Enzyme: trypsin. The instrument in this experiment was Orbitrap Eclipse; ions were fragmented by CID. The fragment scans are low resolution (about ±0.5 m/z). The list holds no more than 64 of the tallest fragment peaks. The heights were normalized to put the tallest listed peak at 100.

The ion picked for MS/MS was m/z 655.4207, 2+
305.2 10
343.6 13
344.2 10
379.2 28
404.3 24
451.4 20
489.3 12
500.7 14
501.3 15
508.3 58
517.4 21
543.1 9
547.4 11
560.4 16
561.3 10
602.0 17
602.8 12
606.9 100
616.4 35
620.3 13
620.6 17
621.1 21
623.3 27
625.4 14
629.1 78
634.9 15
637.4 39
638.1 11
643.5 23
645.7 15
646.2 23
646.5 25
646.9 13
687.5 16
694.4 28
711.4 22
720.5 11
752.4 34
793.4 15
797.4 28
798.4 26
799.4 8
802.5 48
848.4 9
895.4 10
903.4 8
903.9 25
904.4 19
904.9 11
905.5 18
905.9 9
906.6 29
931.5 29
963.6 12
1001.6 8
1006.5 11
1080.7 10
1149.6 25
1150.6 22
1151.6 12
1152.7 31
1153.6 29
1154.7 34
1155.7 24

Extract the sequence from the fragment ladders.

A precursor at m/z 655.4207 with charge 2+ means a neutral mass of 1308.827 Da.

With water plus a proton (19.018) as the starting point, the y ladder from the C-terminus reads:
y1 451.4: +432.4 = K(+304.21)
y2 508.3: +56.9 = G
y3 623.3: +115.0 = D
y4 694.4: +71.1 = A
y5 793.4: +99.0 = V
y6 906.6: +113.2 = L/I
How far from the last y ion to MH+? 403.2 = V with the terminal +304.21

The b series goes from the N-terminus, and its starting value is a proton (1.007):
b1 404.3: +403.3 = V with the terminal +304.21
b2 517.4: +113.1 = L/I
b3 616.4: +99.0 = V
b4 687.5: +71.1 = A
b5 802.5: +115.0 = D
From the final b ion to the full peptide (MH+, water subtracted): 489.3 = a gap that may be G + K(+304.21) (this step gives no order)

The peptide [+304.2071]-VLVADGK[+304.2071] is the match, with a theoretical mass of 1308.826 Da. The steps do not tell L from I, so the letters chosen there are not shown by the ladders.

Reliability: 0.99
Fragment assignments: b1+ 404.3, y1+ 451.4, y2+ 508.3, b2+ 517.4, b3+ 616.4, y3+ 623.3, prec-H2O++ 646.5, b4+ 687.5, y4+ 694.4, y5+ 793.4, b5+ 802.5, y6+ 906.6